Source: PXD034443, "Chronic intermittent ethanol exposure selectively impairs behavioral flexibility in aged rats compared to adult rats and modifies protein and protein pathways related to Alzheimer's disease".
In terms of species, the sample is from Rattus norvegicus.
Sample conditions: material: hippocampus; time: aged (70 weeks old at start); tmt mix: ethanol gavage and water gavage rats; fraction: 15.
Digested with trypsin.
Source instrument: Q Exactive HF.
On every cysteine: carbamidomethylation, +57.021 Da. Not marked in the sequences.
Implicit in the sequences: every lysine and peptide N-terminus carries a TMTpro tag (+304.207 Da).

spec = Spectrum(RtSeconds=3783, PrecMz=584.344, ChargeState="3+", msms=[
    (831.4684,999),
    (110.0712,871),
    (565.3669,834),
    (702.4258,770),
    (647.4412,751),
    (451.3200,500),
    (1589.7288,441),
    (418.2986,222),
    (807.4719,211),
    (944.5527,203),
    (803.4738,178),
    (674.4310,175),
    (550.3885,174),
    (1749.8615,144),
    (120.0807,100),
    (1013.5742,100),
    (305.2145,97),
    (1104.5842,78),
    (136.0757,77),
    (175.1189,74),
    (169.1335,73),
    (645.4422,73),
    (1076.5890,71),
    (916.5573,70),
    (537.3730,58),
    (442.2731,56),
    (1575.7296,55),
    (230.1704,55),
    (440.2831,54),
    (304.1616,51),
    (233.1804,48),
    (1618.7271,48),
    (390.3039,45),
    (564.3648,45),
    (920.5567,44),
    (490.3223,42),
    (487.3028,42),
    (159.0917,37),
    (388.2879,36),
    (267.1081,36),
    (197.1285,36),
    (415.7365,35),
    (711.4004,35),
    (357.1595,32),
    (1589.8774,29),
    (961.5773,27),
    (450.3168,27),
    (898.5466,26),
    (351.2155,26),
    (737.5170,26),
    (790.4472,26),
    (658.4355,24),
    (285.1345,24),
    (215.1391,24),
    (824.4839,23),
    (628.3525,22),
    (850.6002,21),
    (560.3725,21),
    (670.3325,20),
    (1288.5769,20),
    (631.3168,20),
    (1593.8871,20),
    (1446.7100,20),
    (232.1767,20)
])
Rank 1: LFHELCPVK
Match confidence: 99%
PTMs: only the fixed ones; Explained intensity: 77%; Bond coverage: 8 of 8; Protein match: DnaJ homolog subfamily C member 16 (Dnajc16, Q5FVM7); Organism: Rattus norvegicus; Order not shown by the fragments: none
Matched peaks: y1 at 451.3200, y2 at 550.3885, y3 at 647.4412, y4 at 807.4719, y5 at 920.5567, b1 at 418.2986, b2 at 565.3669, b3 at 702.4258, b4 at 831.4684, b5 at 944.5527, b6 at 1104.5842, y4-NH3 at 790.4472, a1 at 390.3039, a2 at 537.3730, a3 at 674.4310, a4 at 803.4738, a5 at 916.5573, a6 at 1076.5890, internal PV-CO at 169.1335, internal PV at 197.1285, internal HE at 267.1081, internal FH at 285.1345, internal CPV at 357.1595, H immonium at 110.0712, F immonium at 120.0807, cleaved tag at 305.2145